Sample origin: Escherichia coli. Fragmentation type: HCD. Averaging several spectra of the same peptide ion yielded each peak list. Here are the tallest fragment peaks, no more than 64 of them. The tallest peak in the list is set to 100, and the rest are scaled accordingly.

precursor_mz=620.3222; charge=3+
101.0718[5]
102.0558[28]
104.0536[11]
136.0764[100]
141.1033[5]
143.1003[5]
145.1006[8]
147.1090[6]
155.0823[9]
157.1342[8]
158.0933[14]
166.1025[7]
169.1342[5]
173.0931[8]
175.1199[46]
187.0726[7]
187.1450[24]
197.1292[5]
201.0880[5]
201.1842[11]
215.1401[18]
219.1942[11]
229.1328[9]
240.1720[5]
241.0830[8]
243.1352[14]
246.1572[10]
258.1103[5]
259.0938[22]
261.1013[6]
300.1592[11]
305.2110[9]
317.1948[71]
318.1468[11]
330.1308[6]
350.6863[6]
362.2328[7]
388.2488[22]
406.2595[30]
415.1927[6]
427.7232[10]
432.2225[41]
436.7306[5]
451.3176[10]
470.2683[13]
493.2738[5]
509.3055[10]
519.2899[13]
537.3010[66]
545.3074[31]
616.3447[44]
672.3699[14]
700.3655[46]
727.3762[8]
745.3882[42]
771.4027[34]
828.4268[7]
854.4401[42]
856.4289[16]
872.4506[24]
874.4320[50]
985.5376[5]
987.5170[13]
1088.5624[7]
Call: (itraq8)-TMYATLEEAIDAAR
P(correct): 99%
Chemical formula: C73[13C]7H131N20[15N]O27S
Calculated mass: 1857.9449 Da
Source protein: Acidic protein MsyB (msyB, P25738)
Residues whose order the peaks leave open: none
Assignments: y1 +R (175.1199) | y2 +A (246.1572) | y3 +A (317.1948) | y4 +D (432.2225) | y5 +I (545.3074) | y6 +A (616.3447) | y7 +E (745.3882) | y8 +E (874.4320) | y9 +L (987.5170) | y10 +T (1088.5624) | b1 +(itraq8)-T (406.2595) | b2 +M (537.3010) | b3 +Y (700.3655) | b4 +A (771.4027) | b5 +T (872.4506) | b6 +L (985.5376) | y1-NH3 (158.0933) | y2-NH3 (229.1328) | y4-NH3 (415.1927) | b2-H2O (519.2899) | b5-H2O (854.4401) | a2 (509.3055) | a3 (672.3699) | int(AT-CO) (145.1006) | int(AT-H2O) (155.0823) | int(AT) (173.0931) | int(DA) (187.0726) | int(TL-CO) (187.1450) | int(TL-H2O) (197.1292) | int(EA) (201.0880) | int(TL) (215.1401) | int(EE-H2O) (241.0830) | int(LE) (243.1352) | int(DAA) (258.1103) | int(EE) (259.0938) | int(AID) (300.1592) | int(EEA) (330.1308) | Imm-E (102.0558) | Imm-M (104.0536) | Imm-Y (136.0764) | cleaved tag (305.2110)